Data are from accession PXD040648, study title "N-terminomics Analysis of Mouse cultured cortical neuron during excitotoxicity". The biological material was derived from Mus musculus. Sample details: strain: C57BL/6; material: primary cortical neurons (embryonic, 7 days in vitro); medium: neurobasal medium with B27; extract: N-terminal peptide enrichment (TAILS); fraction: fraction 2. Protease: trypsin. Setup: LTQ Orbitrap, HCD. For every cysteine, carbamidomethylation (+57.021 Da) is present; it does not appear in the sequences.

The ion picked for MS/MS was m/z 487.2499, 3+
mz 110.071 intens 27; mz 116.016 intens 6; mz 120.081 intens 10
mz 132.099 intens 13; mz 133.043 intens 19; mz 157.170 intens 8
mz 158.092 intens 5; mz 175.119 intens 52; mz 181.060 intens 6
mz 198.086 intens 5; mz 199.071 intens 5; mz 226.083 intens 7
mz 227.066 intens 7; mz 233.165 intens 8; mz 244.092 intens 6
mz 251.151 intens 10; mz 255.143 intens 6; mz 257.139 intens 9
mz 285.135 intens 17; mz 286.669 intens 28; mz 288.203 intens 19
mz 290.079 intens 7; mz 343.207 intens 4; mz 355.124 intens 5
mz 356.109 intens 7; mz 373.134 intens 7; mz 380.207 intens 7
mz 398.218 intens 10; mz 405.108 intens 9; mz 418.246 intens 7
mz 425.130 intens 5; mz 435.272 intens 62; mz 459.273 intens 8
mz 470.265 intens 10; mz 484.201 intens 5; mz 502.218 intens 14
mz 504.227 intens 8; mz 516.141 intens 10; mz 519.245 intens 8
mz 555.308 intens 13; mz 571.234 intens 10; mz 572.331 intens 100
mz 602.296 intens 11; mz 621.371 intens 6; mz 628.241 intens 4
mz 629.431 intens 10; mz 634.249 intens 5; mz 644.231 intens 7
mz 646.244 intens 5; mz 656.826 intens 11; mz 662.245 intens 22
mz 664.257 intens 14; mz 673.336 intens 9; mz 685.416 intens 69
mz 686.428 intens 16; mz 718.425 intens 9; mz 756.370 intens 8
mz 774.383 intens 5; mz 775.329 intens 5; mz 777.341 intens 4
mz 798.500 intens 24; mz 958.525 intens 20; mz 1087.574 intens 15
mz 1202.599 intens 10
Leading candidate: [Dimethyl]-TQDECILHFLR [0.90]
Precursor error: -0.7 ppm
Share of listed intensity explained: 72%
Backbone bonds with an ion: 9 of 10
Residues whose order the peaks leave open: T1-Q2
Peak identities: imm. H (110.071), imm. F (120.081), imm. C(cam) (133.043), y1-NH3+ (158.092), y1+ (175.119), internal QD (244.092), internal LH (251.151), internal HF-CO (257.139), internal HF (285.135), y4++ (286.669), y2+ (288.203), internal EC (290.079), y5++ (343.207), internal QDE-H2O (355.124), internal QDE (373.134), internal LHF (398.218), internal DEC (405.108), y3-NH3+ (418.246), y3+ (435.272), b4-H2O+ (484.201), b4+ (502.218), y4-NH3+ (555.308), y4+ (572.331), a5+ (634.249), b5-H2O+ (644.231), y10-H2O++ (656.826), b5+ (662.245), y5+ (685.416), b6+ (775.329), y6+ (798.500), y7+ (958.525), y8+ (1087.574), y9+ (1202.599)